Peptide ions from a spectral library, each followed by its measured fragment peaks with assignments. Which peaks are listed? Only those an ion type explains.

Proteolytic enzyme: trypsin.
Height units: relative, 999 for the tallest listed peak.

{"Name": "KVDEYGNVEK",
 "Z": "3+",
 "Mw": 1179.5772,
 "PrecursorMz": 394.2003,
 "mz_values": [101.108, 102.056, 129.103, 130.087, 136.076, 147.113, 172.072, 186.124, 200.176, 201.124, 210.160, 214.119, 215.103, 229.119, 245.077, 258.145, 271.140, 276.156, 343.198, 375.225, 444.247, 454.230, 472.240, 529.262, 546.289],
 "intensity_values": [39, 127, 454, 125, 999, 174, 121, 66, 42, 27, 26, 24, 19, 26, 20, 149, 33, 100, 60, 52, 56, 26, 93, 38, 83],
 "annotation": ["a1", "immonium E", "y1-H2O", "y1-NH3", "immonium Y", "y1", "int. GN", "int. NV-CO", "a2", "int. VE-CO", "b2-H2O", "int. NV", "int. VD", "int. VE", "int. DE", "y2-H2O", "int. GNV", "y2", "b3", "y3", "a4", "b4-H2O", "b4", "y5-NH3", "y5"]}
Match probability: 99%

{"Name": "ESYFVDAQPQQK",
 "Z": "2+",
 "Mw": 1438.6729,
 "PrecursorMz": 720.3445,
 "mz_values": [101.072, 102.055, 120.081, 129.103, 130.087, 136.076, 147.113, 187.072, 189.087, 199.072, 217.082, 219.149, 223.108, 226.119, 247.144, 251.103, 257.161, 258.145, 275.172, 283.144, 311.139, 315.130, 354.177, 362.135, 362.170, 380.143, 386.203, 482.272, 483.258, 500.283, 611.312, 699.381, 814.404, 913.478, 1060.544],
 "intensity_values": [91, 45, 590, 110, 71, 999, 87, 31, 81, 131, 94, 72, 43, 187, 41, 40, 90, 122, 96, 124, 45, 48, 142, 169, 46, 47, 56, 31, 32, 547, 46, 71, 164, 83, 40],
 "annotation": ["immonium Q", "a1", "immonium F", "y1-H2O", "y1-NH3", "immonium Y", "y1", "int. DA", "a2", "b2-H2O", "b2", "int. FV-CO", "int. SY-CO", "int. QP", "int. FV", "int. SY", "y2-H2O", "y2-NH3", "y2", "int. YF-CO", "int. YF", "int. DAQ", "int. QPQ", "b3-H2O", "int. FVD", "b3", "y3-NH3", "y4-H2O", "y4-NH3", "y4", "y5-NH3", "y6", "y7", "y8", "y9"]}
Match probability: 99%

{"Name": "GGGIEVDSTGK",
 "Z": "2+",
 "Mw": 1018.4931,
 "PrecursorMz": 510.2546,
 "mz_values": [102.055, 115.050, 129.102, 130.086, 147.113, 172.071, 204.134, 305.182, 392.214, 507.241, 606.308, 717.339, 735.351],
 "intensity_values": [239, 271, 999, 398, 340, 225, 523, 360, 423, 359, 309, 274, 796],
 "annotation": ["immonium E", "b2", "y1-H2O", "y1-NH3", "y1", "b3", "y2", "y3", "y4", "y5", "y6", "y7-H2O", "y7"]}
Match probability: 99%

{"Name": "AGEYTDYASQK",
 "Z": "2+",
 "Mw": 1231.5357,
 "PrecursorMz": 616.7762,
 "mz_values": [101.072, 102.056, 129.066, 129.103, 130.087, 136.076, 141.066, 147.113, 159.077, 187.072, 216.098, 217.082, 230.114, 235.108, 237.124, 247.108, 251.103, 257.161, 258.109, 258.145, 265.119, 275.171, 279.098, 293.113, 350.135, 362.135, 362.204, 380.146, 433.241, 451.183, 596.304, 711.331, 812.380, 975.444],
 "intensity_values": [280, 802, 626, 357, 161, 999, 71, 330, 113, 295, 131, 109, 110, 66, 71, 206, 76, 107, 391, 189, 190, 126, 63, 69, 120, 54, 381, 140, 225, 97, 226, 216, 309, 156],
 "annotation": ["a2", "immonium E", "b2", "y1-H2O", "y1-NH3", "immonium Y", "int. AS-H2O", "y1", "int. AS", "int. GE", "int. SQ", "int. TD", "a3", "int. YA", "int. YT-CO", "int. YT-H2O", "int. DY-CO", "y2-H2O", "b3", "y2-NH3", "int. YT", "y2", "int. DY", "int. EY", "int. GEY", "int. YTD-H2O", "y3", "int. YTD", "y4", "int. GEYT", "y5", "y6", "y7", "y8"]}
Match probability: 99%